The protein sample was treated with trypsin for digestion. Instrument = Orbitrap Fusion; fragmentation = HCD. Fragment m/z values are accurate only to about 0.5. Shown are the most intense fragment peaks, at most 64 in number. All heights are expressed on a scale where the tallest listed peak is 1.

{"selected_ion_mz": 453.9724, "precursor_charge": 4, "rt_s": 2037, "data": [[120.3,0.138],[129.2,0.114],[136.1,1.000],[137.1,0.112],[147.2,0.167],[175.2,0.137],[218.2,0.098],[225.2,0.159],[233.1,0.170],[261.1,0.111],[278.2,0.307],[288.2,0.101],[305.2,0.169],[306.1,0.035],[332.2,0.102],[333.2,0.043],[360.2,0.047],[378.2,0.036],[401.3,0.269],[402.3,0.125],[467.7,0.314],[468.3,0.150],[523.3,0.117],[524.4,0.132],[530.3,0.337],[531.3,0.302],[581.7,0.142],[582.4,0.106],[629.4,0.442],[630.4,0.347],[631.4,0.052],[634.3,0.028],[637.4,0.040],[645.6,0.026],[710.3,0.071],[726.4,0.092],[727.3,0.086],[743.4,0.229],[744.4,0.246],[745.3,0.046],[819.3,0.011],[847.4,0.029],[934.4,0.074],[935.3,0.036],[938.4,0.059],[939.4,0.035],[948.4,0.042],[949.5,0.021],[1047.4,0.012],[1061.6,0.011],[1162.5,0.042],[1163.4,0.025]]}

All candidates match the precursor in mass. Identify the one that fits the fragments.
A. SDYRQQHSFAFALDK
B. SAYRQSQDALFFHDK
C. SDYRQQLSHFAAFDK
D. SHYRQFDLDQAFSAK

Best fit: D
Number of matched b and y ions: 4 for A, 3 for B, 4 for C and 14 for D.

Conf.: 99%
Interpreted peaks:
imm. F: 120.3
y1-H2O: 129.2
imm. Y: 136.1
y1: 147.2
y2: 218.2
b2: 225.2
y3-NH3: 288.2
y3: 305.2
a3: 360.2
b7^2: 467.7
y5: 523.3
b8^2: 524.4
y13^3: 530.3
b9^2: 581.7
y6-NH3: 634.3
b6: 819.3
b7: 934.4
b7 iso1: 935.3
b8: 1047.4
b9: 1162.5
b9 iso1: 1163.4